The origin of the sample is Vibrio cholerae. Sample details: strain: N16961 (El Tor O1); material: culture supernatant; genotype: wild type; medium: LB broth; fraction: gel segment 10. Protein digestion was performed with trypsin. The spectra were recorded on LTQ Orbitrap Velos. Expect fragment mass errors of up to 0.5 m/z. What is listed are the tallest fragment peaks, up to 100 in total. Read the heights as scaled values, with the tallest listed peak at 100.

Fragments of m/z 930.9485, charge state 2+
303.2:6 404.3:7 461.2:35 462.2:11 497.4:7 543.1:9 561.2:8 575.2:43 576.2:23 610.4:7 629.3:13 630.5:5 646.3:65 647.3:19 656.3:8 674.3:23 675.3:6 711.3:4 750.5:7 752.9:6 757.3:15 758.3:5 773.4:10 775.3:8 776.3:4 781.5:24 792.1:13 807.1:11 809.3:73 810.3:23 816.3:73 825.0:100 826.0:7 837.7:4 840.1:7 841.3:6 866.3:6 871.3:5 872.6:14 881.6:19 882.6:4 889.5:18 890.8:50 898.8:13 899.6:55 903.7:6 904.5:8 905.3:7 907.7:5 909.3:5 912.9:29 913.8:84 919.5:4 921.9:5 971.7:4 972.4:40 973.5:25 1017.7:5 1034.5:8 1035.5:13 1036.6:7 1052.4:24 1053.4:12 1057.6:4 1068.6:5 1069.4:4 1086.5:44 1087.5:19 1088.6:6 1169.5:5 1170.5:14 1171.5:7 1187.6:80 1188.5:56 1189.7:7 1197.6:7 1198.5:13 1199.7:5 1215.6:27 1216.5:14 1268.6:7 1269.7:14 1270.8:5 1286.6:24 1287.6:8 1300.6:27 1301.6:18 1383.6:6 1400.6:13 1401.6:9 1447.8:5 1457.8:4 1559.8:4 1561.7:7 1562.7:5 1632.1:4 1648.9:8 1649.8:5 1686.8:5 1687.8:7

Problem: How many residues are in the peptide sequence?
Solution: A total of 17 residues.

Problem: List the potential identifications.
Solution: {"VLSGGM[Oxidation]ITNYYANGTQR": "secure, 99%"}

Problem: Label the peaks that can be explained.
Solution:
* 303.2 = y2
* 404.3 = y3
* 461.2 = y4
* 575.2 = y5
* 646.3 = y6
* 809.3 = y7
* 972.4 = y8
* 1086.5 = y9
* 1187.6 = y10
* 1300.6 = y11
* 752.9 = y13++
* 1561.7 = y14
* 781.5 = y14++
* 1648.9 = y15
* 825.0 = y15++
* 881.6 = y16++
* 561.2 = b6
* 674.3 = b7
* 775.3 = b8
* 889.5 = b9
* 1052.4 = b10
* 1215.6 = b11
* 1286.6 = b12
* 1400.6 = b13
* 1686.8 = b16
* 629.3 = y6-NH3
* 1169.5 = y10-H2O
* 1170.5 = y10-NH3
* 543.1 = b6-H2O
* 656.3 = b7-H2O
* 757.3 = b8-H2O
* 871.3 = b9-H2O
* 1034.5 = b10-H2O
* 1035.5 = b10-NH3
* 1197.6 = b11-H2O
* 1198.5 = b11-NH3
* 1268.6 = b12-H2O
* 1383.6 = b13-NH3
* 921.9 = prec-H2O++
* 462.2 = y4 isotope
* 647.3 = y6 isotope
* 675.3 = b7 isotope
* 758.3 = b8-H2O isotope
* 776.3 = b8 isotope
* 810.3 = y7 isotope
* 973.5 = y8 isotope
* 1036.6 = b10-NH3 isotope
* 1053.4 = b10 isotope
* 1087.5 = y9 isotope
* 1171.5 = y10-NH3 isotope
* 1188.5 = y10 isotope
* 1199.7 = b11-NH3 isotope
* 1216.5 = b11 isotope
* 1287.6 = b12 isotope
* 1301.6 = y11 isotope
* 1401.6 = b13 isotope
* 1562.7 = y14 isotope
* 1649.8 = y15 isotope
* 1687.8 = b16 isotope